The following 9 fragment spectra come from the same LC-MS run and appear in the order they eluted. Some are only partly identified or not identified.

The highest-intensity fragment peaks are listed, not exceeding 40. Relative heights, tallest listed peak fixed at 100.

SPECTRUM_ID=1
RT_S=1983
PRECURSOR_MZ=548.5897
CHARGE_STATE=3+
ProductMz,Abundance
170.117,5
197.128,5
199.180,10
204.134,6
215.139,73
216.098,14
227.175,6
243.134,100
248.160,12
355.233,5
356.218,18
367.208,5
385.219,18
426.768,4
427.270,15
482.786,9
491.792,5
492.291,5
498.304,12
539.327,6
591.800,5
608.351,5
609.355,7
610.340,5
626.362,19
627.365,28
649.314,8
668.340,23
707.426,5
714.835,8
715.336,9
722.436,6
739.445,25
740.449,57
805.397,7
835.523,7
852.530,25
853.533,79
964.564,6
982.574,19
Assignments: y2 204.134 | y6 668.340 | y7 805.397 | y9 2+ 591.800 | y10 2+ 649.314 | y11 2+ 714.835 | b2 216.098 | y11 2+ M+1 715.336
Proposed peptide: TNMDK(+86.04)YHPGYFGK (confidence 40%)
Observed mass: 1642.747 Da

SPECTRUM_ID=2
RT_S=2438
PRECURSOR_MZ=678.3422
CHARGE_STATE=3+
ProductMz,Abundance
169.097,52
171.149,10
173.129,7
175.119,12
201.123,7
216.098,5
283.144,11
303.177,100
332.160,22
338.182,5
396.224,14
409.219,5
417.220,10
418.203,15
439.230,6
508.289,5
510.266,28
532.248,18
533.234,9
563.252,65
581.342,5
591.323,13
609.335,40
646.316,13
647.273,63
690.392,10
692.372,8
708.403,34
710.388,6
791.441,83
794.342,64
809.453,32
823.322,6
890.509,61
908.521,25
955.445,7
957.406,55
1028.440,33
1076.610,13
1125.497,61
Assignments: y1 175.119 | y2 303.177 | y3 418.203 | y4 533.234 | y5 647.273 | y6 794.342 | y7 957.406 | y8 1028.440 | y9 1125.497 | y9 2+ 563.252 | b2 201.123 | b4 439.230 | b5 510.266 | b6 609.335 | b7 708.403 | b8 809.453 | b9 908.521 | b11 1076.610 | b6-H2O 591.323 | b7-H2O 690.392 | b8-H2O 791.441 | b8-H2O 2+ 396.224 | b9-H2O 890.509 | a2 173.129 | a6 581.342 | PA internal 169.097 | PAY internal 332.160 | VTH internal 338.182 | VTHA internal 409.219
Proposed peptide: TVTHAVVTVPAYFNDN(+0.98)QR (confidence 85%); or TVTHAVVTVPAYFN(+0.98)DNQR (confidence 15%)
The peaks do not settle the modification site.
Mods: deamidation on N16; Observed mass: 2032.005 Da

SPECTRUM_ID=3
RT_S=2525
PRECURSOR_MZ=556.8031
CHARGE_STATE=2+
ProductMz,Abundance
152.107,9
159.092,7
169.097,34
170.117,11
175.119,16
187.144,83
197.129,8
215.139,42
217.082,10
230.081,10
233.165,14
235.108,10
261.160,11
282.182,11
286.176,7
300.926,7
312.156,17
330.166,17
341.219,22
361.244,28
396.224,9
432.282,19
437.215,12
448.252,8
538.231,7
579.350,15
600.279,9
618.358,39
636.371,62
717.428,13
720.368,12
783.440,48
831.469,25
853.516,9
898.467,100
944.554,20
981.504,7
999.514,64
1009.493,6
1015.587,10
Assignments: y2 361.244 | y3 432.282 | y4 579.350 | y5 636.371 | y6 783.440 | y7 898.467 | y8 999.514 | b2 215.139 | b3 330.166 | y8-H2O 981.504 | b2-H2O 197.129 | b3-H2O 312.156 | a2 187.144 | TD internal 217.082 | AK(+86.04) internal 286.176
Proposed peptide: LTDFGFAK(+86.04)K (confidence 45%); or ITDFGFAK(+86.04)K (confidence 45%)
I/L variants: identical fragment masses.
Observed mass: 1111.592 Da

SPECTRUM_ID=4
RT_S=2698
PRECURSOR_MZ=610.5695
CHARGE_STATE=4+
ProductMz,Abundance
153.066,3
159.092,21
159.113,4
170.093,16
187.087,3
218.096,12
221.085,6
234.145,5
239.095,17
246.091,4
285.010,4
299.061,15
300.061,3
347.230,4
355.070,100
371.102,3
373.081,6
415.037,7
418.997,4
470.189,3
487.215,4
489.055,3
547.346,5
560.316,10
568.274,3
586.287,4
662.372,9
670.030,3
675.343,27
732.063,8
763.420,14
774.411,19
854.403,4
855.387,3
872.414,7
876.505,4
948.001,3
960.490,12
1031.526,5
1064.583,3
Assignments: y2 234.145 | y3 347.230 | y5 547.346 | y6 662.372 | y7 763.420 | y8 876.505 | y10 1064.583 | y17 2+ 948.001 | y18 3+ 670.030 | y20 3+ 732.063 | b2 246.091 | a2 218.096
Proposed peptide: NMSVIAHVDHGK(+86.04)STLTDSLLSK (confidence 35%)
Observed mass: 2438.249 Da

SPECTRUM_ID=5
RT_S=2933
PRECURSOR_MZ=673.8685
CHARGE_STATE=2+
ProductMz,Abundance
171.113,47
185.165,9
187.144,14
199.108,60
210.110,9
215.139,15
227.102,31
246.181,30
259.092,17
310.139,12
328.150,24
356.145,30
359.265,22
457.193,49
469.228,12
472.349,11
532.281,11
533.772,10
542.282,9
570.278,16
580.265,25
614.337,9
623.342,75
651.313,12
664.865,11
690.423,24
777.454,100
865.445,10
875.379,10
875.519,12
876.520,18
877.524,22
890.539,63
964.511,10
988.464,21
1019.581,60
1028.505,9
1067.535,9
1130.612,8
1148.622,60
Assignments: y2 246.181 | y3 359.265 | y4 472.349 | y6 690.423 | y7 777.454 | y8 890.539 | y9 1019.581 | y10 1148.622 | y11 2+ 623.342 | b2 199.108 | b3 328.150 | b4 457.193 | b5 570.278 | b8 875.379 | b9 988.464 | y10-H2O 1130.612 | y11-H2O 2+ 614.337 | b3-H2O 310.139 | a2 171.113 | a5 542.282 | p-H2O 2+ 664.865 | PE internal 227.102 | EE internal 259.092 | PEE internal 356.145 | PEEI internal 469.228
Proposed peptide: TPEEISSMILVK (confidence 99%)
Mods: none; Observed mass: 1345.722 Da; Cleavage: one end was not made by the enzyme

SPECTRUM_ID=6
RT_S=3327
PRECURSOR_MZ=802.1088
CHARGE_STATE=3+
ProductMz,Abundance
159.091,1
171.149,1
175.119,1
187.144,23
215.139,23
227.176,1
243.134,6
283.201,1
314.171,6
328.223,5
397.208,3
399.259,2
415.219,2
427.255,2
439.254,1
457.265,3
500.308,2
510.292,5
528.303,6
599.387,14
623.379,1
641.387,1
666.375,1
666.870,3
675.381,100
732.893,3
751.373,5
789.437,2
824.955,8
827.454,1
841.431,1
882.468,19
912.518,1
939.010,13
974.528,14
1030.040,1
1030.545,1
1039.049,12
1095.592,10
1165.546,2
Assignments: y1 175.119 | y4 599.387 | y7 912.518 | y11 2+ 675.381 | y12 2+ 732.893 | y13 2+ 789.437 | y14 2+ 824.955 | y15 2+ 882.468 | y16 2+ 939.010 | y17 2+ 974.528 | y18 2+ 1039.049 | y19 2+ 1095.592 | b2 215.139 | b3 328.223 | b4 457.265 | b5 528.303 | b6 641.387 | b8 827.454 | y11-H2O 2+ 666.375 | y11-NH3 2+ 666.870 | y18-H2O 2+ 1030.040 | y18-NH3 2+ 1030.545 | b4-H2O 439.254 | b5-H2O 510.292 | b6-H2O 623.379 | a2 187.144 | a5 500.308 | LL internal 227.176 | LE internal 243.134 | LEA internal 314.171 | AIDP internal 397.208 | LLEA internal 427.255
Proposed peptide: TLLEAIDAIDPPSRPTDK(+86.04)PLR (confidence 80%)
Observed mass: 2403.305 Da

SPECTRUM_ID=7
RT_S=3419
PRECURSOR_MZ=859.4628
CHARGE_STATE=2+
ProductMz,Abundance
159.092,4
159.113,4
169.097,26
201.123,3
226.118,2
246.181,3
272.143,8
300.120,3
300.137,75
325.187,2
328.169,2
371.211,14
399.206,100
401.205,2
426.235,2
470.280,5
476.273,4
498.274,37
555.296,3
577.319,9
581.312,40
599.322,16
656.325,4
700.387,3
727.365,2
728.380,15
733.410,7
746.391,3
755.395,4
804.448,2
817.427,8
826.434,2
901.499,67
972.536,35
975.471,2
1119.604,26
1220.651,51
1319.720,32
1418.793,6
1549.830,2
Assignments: y2 246.181 | y4 476.273 | y5 577.319 | y7 733.410 | y8 804.448 | y9 901.499 | y10 972.536 | y11 1119.604 | y12 1220.651 | y13 1319.720 | b4 399.206 | b5 498.274 | b6 599.322 | b7 746.391 | b8 817.427 | b6-H2O 581.312 | b7-H2O 728.380 | a4 371.211 | a5 470.280 | AP internal 169.097 | VT internal 201.123 | PAG internal 226.118 | PAGV internal 325.187 | PAGVT internal 426.235
Proposed peptide: PGMIVTFAPAGVTTEVK (confidence 99%)
Mods: none; Observed mass: 1716.911 Da

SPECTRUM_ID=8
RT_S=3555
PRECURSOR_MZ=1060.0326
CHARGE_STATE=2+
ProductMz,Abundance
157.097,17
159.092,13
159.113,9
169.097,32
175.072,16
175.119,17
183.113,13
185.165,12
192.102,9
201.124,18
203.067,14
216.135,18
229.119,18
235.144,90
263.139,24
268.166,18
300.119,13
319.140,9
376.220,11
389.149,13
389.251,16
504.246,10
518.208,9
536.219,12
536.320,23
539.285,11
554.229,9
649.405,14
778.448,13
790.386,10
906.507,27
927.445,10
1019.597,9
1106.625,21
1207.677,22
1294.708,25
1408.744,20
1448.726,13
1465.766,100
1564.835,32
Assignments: y1 175.119 | y2 389.251 | y3 536.320 | y4 649.405 | y5 778.448 | y6 906.507 | y7 1019.597 | y8 1106.625 | y9 1207.677 | y10 1294.708 | y11 1408.744 | y12 1465.766 | y13 1564.835 | b5 554.229 | b4-H2O 389.149 | b5-H2O 536.219 | VG internal 157.097 | SS internal 175.072 | SI-H2O internal 183.113 | SI internal 201.124
Proposed peptide: MSSTFVGNSTSIQELFK(+86.04)R picked at isotope +1 (confidence 90%)
Mods: hydroxyisobutyrylation on K17; Observed mass: 2118.051 Da (M+1 peak)

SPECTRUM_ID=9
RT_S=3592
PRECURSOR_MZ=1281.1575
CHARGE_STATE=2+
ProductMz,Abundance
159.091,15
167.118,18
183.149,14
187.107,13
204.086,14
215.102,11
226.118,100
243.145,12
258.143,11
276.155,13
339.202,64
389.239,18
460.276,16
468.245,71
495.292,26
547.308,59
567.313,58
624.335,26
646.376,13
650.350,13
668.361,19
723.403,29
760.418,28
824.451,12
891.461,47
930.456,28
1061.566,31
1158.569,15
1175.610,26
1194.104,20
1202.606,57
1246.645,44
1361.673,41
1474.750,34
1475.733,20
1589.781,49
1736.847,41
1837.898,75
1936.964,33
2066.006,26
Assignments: y2 276.155 | y3 389.239 | y4 460.276 | y5 547.308 | y6 646.376 | y7 760.418 | y8 891.461 | y10 1061.566 | y11 1175.610 | y12 1246.645 | y13 1361.673 | y14 1474.750 | y15 1589.781 | y16 1736.847 | y17 1837.898 | y18 1936.964 | y19 2066.006 | y22 2+ 1202.606 | b5 495.292 | b6 624.335 | b7 723.403 | b8 824.451 | y2-H2O 258.143 | VS internal 187.107 | PQ internal 226.118 | PQI internal 339.202 | PQIE internal 468.245 | PQIEV internal 567.313 | PQIEVT internal 668.361
Proposed peptide: GVPQIEVTFDLDANGIMNVSALEK picked at isotope +1 (confidence 99%)
Mods: none; Observed mass: 2560.300 Da (M+1 peak)

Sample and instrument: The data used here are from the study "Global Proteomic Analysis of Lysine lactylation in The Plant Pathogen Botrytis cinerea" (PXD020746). Proteome-wide survey of lysine lactylation in the necrotrophic plant pathogen Botrytis cinerea. Mycelial proteins from a pooled set of cultures were digested, lactylated peptides were enriched with a pan anti-lactyllysine antibody and identified by LC-MS/MS; there is no comparison between conditions. Sample conditions: organism: Botrytis cinerea; strain: B05.10; material: mycelium; genotype: wild type; medium: YEPD; extract: anti-lactyllysine enriched tryptic peptides. Proteins were digested with trypsin. The mass spectrometer used was Q Exactive HF, with HCD as the fragmentation method.